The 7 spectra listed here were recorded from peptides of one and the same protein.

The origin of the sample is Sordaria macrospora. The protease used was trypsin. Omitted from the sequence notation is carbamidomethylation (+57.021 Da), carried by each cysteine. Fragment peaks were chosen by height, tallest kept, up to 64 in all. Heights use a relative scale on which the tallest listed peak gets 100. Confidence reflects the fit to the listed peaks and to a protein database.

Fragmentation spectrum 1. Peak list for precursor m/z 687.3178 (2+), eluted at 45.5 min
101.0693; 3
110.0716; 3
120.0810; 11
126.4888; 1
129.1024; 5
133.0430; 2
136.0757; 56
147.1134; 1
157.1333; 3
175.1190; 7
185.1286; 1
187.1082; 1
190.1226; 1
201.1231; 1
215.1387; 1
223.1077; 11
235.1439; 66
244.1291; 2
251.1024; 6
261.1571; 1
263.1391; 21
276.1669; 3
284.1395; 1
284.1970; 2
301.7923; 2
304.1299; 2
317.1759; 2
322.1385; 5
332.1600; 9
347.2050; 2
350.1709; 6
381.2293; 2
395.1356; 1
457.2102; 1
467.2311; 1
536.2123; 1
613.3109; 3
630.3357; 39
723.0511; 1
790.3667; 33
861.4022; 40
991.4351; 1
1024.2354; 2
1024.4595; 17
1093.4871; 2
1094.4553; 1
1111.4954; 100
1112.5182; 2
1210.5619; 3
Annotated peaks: 175.1190: y1 +R, 276.1669: y2 +T, 347.2050: y3 +A, 630.3357: y5 +PW, 790.3667: y6 +C, 861.4022: y7 +A, 1024.4595: y8 +Y, 1111.4954: y9 +S, 1210.5619: y10 +V, 263.1391: b2 +YV, 350.1709: b3 +S, 613.3109: y5-NH3, 1093.4871: y9-H2O, 332.1600: b3-H2O, 235.1439: a2, 187.1082: int(VS), 223.1077: int(SY-CO), 251.1024: int(SY), 284.1395: int(PW), 304.1299: int(SYA-H2O), 322.1385: int(SYA), 395.1356: int(YAC), 133.0430: Imm-C(cam), 136.0757: Imm-Y
Putative peptide: YVSYACPWATR [99%]

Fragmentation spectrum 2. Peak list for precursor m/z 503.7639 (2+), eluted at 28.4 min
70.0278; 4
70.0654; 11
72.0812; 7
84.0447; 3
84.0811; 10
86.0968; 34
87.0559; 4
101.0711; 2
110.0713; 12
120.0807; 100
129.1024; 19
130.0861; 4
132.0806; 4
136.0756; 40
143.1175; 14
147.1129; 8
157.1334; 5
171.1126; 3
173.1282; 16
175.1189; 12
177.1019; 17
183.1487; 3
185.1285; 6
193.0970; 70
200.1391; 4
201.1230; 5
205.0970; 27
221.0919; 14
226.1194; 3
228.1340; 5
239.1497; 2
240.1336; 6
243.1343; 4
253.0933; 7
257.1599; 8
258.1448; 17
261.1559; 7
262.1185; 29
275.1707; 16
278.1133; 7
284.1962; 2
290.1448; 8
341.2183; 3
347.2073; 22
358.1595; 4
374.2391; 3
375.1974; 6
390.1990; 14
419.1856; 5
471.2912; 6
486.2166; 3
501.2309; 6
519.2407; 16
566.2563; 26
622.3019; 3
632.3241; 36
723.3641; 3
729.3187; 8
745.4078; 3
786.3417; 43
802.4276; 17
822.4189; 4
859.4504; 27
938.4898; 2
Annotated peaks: 147.1129: y1 +K, 275.1707: y2 +Q, 390.1990: y3 +D, 519.2407: y4 +E, 632.3241: y5 +I, 745.4078: y6 +I, 802.4276: y7 +G, 859.4504: y8 +G, 205.0970: b2 +FG, 262.1185: b3 +G, 129.1024: y1-H2O, 130.0861: y1-NH3, 257.1599: y2-H2O, 258.1448: y2-NH3, 501.2309: y4-H2O, 177.1019: a2, 143.1175: int(GI-CO), 171.1126: int(GI), 228.1340: int(GGI), 243.1343: int(IE), 284.1962: int(GII), 341.2183: int(GGII), 358.1595: int(IED), 486.2166: int(IEDQ), 84.0447: Imm-E-H2O, 84.0811: Imm-K-NH3, 86.0968: Imm-L/I, 101.0711: Imm-Q, 120.0807: Imm-F
Putative peptide: FGGIIEDQK [99%]

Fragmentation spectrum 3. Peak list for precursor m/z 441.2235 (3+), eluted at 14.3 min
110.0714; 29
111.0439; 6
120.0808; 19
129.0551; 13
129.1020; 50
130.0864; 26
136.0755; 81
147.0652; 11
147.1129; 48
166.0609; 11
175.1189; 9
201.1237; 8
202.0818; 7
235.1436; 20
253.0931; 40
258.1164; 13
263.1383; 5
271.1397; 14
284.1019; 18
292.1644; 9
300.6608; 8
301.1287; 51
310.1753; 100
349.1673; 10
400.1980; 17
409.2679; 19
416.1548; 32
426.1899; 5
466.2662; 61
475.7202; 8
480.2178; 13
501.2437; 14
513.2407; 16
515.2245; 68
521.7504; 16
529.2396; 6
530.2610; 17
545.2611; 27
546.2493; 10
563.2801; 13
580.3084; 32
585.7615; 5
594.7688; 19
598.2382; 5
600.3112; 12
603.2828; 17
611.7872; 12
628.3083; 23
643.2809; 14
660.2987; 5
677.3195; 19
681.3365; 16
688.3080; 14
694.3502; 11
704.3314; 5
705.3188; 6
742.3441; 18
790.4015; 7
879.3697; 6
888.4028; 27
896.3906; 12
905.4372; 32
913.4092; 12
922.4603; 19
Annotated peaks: 147.1129: y1 +K, 310.1753: y2 +Y, 466.2662: y4 +GV, 580.3084: y5 +N, 694.3502: y6 +N, 922.4603: y8 +DI, 530.2610: y9 2+ +H, 611.7872: y10 2+ +Y, 263.1383: b2 +VY, 400.1980: b3 +H, 515.2245: b4 +D, 258.1164: b4 2+, 628.3083: b5 +I, 742.3441: b6 +N, 913.4092: b8 +NG, 129.1020: y1-H2O, 130.0864: y1-NH3, 292.1644: y2-H2O, 563.2801: y5-NH3, 677.3195: y6-NH3, 790.4015: y7-NH3, 905.4372: y8-NH3, 521.7504: y9-NH3 2+, 603.2828: y10-NH3 2+, 896.3906: b8-NH3, 235.1436: a2, 600.3112: a5, 253.0931: int(HD), 271.1397: int(NGV), 301.1287: int(YH), 416.1548: int(YHD), 480.2178: int(HDIN), 529.2396: int(YHDI), 110.0714: Imm-H, 136.0755: Imm-Y
Putative peptide: VYHDINNGVYK [99%]

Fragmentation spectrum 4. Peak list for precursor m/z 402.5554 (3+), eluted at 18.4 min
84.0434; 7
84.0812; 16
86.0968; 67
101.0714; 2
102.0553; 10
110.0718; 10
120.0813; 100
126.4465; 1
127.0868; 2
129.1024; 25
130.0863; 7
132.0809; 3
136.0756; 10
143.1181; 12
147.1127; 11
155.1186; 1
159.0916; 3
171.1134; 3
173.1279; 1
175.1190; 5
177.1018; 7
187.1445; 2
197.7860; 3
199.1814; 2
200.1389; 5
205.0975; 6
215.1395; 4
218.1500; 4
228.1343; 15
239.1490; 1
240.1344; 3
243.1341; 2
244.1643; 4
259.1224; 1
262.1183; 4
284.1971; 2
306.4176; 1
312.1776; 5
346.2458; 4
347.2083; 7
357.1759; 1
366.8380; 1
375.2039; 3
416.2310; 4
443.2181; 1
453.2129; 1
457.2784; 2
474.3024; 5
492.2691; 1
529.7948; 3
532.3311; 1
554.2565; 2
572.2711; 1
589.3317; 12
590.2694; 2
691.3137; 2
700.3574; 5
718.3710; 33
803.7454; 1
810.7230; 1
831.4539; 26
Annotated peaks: 147.1127: y1 +K, 218.1500: y2 +A, 346.2458: y3 +K, 474.3024: y4 +Q, 589.3317: y5 +D, 718.3710: y6 +E, 831.4539: y7 +I, 416.2310: y7 2+, 529.7948: y10 2+ +GGI, 205.0975: b2 +FG, 262.1183: b3 +G, 375.2039: b4 +I, 129.1024: y1-H2O, 130.0863: y1-NH3, 200.1389: y2-H2O, 457.2784: y4-NH3, 700.3574: y6-H2O, 177.1018: a2, 347.2083: a4, 143.1181: int(GI-CO), 171.1134: int(GI), 215.1395: int(IE-CO), 228.1343: int(GGI), 243.1341: int(IE), 284.1971: int(GII), 84.0434: Imm-E-H2O, 84.0812: Imm-K-NH3, 86.0968: Imm-L/I, 101.0714: Imm-Q, 102.0553: Imm-E, 120.0813: Imm-F
Putative peptide: FGGIIEDQKAK [99%]

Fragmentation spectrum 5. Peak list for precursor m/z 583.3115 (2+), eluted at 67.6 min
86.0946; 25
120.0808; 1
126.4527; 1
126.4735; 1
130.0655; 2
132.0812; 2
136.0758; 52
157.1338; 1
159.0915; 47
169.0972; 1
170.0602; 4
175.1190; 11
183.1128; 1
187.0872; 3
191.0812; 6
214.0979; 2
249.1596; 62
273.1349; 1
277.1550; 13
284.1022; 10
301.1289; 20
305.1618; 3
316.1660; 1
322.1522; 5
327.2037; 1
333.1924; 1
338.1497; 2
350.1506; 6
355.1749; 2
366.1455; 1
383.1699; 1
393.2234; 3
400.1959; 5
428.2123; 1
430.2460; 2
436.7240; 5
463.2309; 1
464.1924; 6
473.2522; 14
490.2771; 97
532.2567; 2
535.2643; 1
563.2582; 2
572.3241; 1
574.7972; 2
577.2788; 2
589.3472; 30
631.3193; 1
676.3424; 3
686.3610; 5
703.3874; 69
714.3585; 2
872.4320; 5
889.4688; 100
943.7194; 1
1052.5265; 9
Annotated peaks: 175.1190: y1 +R, 393.2234: y3 +AF, 490.2771: y4 +P, 589.3472: y5 +V, 703.3874: y6 +N, 889.4688: y7 +W, 1052.5265: y8 +Y, 277.1550: b2 +LY, 463.2309: b3 +W, 577.2788: b4 +N, 676.3424: b5 +V, 305.1618: y2-NH3, 473.2522: y4-NH3, 572.3241: y5-NH3, 686.3610: y6-NH3, 872.4320: y7-NH3, 436.7240: y7-NH3 2+, 249.1596: a2, 574.7972: prec-NH3 2+, 169.0972: int(PA), 273.1349: int(WN-CO), 301.1289: int(WN), 316.1660: int(PAF), 322.1522: int(YW-CO), 350.1506: int(YW), 400.1959: int(WNV), 464.1924: int(YWN), 563.2582: int(YWNV), 86.0946: Imm-L/I, 120.0808: Imm-F, 136.0758: Imm-Y, 159.0915: Imm-W
Putative peptide: LYWNVPAFR [99%]

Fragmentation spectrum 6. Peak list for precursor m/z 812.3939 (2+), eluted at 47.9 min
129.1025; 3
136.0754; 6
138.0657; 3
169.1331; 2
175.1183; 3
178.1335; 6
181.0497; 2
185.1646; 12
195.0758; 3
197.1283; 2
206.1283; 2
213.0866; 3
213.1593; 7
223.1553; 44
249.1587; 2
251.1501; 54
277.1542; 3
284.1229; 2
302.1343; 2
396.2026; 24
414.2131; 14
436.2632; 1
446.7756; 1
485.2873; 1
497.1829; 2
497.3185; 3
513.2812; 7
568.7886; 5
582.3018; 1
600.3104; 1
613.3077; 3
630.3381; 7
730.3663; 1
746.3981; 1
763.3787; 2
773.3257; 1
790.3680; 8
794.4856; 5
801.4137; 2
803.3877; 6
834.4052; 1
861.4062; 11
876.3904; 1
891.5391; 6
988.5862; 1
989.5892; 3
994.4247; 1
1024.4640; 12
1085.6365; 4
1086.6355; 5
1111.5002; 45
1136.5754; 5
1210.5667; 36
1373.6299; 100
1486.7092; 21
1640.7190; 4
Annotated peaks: 175.1183: y1 +R, 630.3381: y5, 790.3680: y6 +C, 861.4062: y7 +A, 1024.4640: y8 +Y, 1111.5002: y9 +S, 1210.5667: y10 +V, 1373.6299: y11 +Y, 1486.7092: y12 +L, 251.1501: b2 +HL, 414.2131: b3 +Y, 513.2812: b4 +V, 600.3104: b5 +S, 763.3787: b6 +Y, 834.4052: b7 +A, 613.3077: y5-NH3, 396.2026: b3-H2O, 582.3018: b5-H2O, 223.1553: a2, 485.2873: a4, 803.3877: prec-H2O 2+, 249.1587: int(LY-CO), 277.1542: int(LY), 136.0754: Imm-Y
Putative peptide: HLYVSYACPWATR [99%]

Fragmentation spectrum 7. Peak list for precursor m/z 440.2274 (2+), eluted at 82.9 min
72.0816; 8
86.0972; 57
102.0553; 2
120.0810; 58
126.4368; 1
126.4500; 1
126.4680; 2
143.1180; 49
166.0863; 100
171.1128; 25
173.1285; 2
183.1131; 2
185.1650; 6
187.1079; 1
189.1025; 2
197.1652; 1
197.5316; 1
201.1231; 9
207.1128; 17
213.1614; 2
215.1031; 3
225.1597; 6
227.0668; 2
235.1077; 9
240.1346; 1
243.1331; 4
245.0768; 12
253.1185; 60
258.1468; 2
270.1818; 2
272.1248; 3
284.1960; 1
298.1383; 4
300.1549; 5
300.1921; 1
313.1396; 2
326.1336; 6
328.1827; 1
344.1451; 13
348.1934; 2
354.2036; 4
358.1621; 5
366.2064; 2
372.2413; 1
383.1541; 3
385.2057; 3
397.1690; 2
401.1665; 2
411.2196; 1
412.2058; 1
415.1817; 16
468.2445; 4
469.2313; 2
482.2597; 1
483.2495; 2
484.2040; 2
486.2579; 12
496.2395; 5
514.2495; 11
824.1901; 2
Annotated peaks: 166.0863: y1 +F, 253.1185: y2 +S, 366.2064: y3 +I, 171.1128: b2 +GL, 300.1549: b3 +E, 415.1817: b4 +D, 514.2495: b5 +V, 235.1077: y2-H2O, 348.1934: y3-H2O, 397.1690: b4-H2O, 496.2395: b5-H2O, 143.1180: a2, 486.2579: a5, 173.1285: int(IS-CO), 183.1131: int(IS-H2O), 185.1650: int(VI-CO), 187.1079: int(DV-CO), 201.1231: int(IS), 213.1614: int(VI), 215.1031: int(DV), 227.0668: int(ED-H2O), 243.1331: int(LE), 245.0768: int(ED), 300.1921: int(VIS), 326.1336: int(EDV-H2O), 344.1451: int(EDV), 358.1621: int(LED), 72.0816: Imm-V, 86.0972: Imm-L/I, 102.0553: Imm-E, 120.0810: Imm-F
Putative peptide: GLEDVISF [99%]

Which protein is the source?
Glutathione S-transferase omega-like 2 (SMACR_01776, A0A8S9A670).

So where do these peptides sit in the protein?
HLYVSYACPWATR (125-137), YVSYACPWATR (127-137), GLEDVISF (146-153), FGGIIEDQK (239-247), FGGIIEDQKAK (239-249), VYHDINNGVYK (269-279), LYWNVPAFR (367-375).

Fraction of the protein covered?
The sequence coverage is 52 of 423 residues, equal to 12%.